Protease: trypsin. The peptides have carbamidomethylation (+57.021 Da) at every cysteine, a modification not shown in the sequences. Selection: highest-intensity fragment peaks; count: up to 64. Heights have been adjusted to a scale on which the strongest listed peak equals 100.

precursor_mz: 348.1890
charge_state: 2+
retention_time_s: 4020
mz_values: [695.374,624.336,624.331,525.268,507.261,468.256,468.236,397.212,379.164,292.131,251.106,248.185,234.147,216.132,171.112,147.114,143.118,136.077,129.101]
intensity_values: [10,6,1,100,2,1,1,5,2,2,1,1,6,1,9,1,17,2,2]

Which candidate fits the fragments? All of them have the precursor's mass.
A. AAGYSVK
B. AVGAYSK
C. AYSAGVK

Chosen: B (AVGAYSK). Series b and y, matched ions: 2 for A, 7 for B and 2 for C.

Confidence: firm
Peaks accounted for: {"129.101": "y1-H2O", "136.077": "immonium Y", "143.118": "a2", "147.114": "y1", "171.112": "b2", "216.132": "y2-H2O", "234.147": "y2", "292.131": "int GAY", "379.164": "int GAYS", "397.212": "y3", "468.236": "y4", "507.261": "y5-H2O", "525.268": "y5", "624.336": "y6", "695.374": "precursor"}